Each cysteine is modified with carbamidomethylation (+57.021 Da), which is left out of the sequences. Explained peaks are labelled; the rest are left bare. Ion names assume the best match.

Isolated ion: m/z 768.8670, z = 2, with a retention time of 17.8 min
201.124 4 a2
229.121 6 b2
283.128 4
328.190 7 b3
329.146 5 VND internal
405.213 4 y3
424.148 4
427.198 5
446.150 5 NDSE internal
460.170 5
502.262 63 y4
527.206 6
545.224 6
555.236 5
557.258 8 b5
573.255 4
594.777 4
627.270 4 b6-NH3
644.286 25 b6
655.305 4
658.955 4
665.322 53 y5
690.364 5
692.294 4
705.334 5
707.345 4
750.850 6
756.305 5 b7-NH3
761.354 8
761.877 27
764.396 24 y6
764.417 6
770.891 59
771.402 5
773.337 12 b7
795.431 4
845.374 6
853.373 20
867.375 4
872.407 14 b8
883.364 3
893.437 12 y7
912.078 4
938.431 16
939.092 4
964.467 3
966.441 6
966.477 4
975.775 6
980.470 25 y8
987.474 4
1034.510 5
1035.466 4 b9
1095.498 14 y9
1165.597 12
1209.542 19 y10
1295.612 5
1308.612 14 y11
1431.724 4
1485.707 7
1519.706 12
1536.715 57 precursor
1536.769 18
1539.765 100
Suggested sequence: VEVNDSEVYPTER
Confidence: almost certain
Mods: none
Chemical formula: C65H101N17O26
Precursor error: +5.9 ppm
Cleavages seen: 9 of 12
Species: Mus musculus
Order taken from the database: V1-E2, T11-R13

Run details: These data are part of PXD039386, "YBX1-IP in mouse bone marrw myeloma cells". Sample origin: Mus musculus. The sample: material: bone marrow myeloma cells; treatment: immunoprecipitation with anti-YBX1 antibody; extract: YBX1 immunoprecipitate, in-gel trypsin digest. Proteins were digested with trypsin. Fragmentation: CID; instrument: Q Exactive HF.